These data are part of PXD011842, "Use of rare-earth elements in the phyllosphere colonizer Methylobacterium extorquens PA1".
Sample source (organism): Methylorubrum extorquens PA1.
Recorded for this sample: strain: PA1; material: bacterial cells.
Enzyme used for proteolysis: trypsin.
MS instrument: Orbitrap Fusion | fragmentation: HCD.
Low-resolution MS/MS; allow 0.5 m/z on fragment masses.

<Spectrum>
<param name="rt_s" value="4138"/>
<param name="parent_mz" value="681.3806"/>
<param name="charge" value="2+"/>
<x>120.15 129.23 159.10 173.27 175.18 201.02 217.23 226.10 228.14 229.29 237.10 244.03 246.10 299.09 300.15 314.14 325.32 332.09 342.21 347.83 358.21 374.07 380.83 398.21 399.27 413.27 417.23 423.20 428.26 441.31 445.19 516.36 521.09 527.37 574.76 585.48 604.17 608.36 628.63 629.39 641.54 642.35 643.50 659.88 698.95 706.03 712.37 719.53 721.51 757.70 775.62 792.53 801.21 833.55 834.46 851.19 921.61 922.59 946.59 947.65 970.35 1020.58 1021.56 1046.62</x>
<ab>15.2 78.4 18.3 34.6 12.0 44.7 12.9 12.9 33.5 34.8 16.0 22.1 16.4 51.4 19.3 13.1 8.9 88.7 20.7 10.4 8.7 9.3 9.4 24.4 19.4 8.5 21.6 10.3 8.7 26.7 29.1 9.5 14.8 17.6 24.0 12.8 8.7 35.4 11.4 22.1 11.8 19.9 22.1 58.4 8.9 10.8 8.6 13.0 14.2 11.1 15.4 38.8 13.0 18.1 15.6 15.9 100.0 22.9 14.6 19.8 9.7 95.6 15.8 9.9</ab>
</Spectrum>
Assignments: y1 +R 175.18 | y2 +A 246.10 | y6 608.36 | y7 +L 721.51 | y8 +A 792.53 | y9 +E 921.61 | y10 +V 1020.58 | b3 +(carb)-GLK 342.21 | b4 +V 441.31 | b6 +EA 641.54 | y2-H2O 228.14 | b3-NH3 325.32 | a4 413.27 | imm F 120.15 | y9 13C 922.59 | y10 13C 1021.56
Candidate: (carb)-GLKVEALSFGAAR (75%); else GLK(carb)VEALSFGAAR (5%)
Protein match: Uncharacterized protein (BK022_16915, A0A1S1P246) | Residues: 49-61 | Organism: Methylorubrum extorquens | Neutral mass: 1360.747 Da